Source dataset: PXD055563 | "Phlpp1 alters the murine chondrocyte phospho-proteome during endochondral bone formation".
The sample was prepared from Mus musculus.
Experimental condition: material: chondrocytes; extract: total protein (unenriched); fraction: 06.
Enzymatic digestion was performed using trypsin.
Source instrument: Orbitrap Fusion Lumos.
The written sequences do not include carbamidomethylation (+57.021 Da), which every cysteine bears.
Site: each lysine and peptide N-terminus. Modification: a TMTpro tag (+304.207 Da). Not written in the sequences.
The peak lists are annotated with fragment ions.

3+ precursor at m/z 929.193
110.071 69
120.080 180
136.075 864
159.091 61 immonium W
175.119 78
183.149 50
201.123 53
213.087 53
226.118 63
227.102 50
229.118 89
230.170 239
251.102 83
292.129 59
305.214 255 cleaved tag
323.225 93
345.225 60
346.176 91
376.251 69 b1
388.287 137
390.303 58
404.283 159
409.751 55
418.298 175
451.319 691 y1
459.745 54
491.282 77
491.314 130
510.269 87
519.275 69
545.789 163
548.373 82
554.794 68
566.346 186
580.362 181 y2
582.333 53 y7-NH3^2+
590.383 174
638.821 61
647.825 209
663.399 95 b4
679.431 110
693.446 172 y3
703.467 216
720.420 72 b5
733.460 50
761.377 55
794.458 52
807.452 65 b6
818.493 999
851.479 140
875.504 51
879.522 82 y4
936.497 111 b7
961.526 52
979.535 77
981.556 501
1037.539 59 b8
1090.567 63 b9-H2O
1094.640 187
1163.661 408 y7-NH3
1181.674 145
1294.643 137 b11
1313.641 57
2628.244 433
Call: ASSLGSETAEGIVVVTTWIEK
Match probability: 90%
Modifications: only the fixed ones | Elemental formula: C112[13C]14H207N25[15N]4O40 | Calculated monoisotopic mass: 2784.5406 Da | Intensity explained: 26% | Backbone bonds with an ion: 11 of 20 | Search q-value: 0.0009 | Neutral mass: 2784.557 Da | Residues whose order the peaks leave open: S2-L4, A9-G11, I12-T17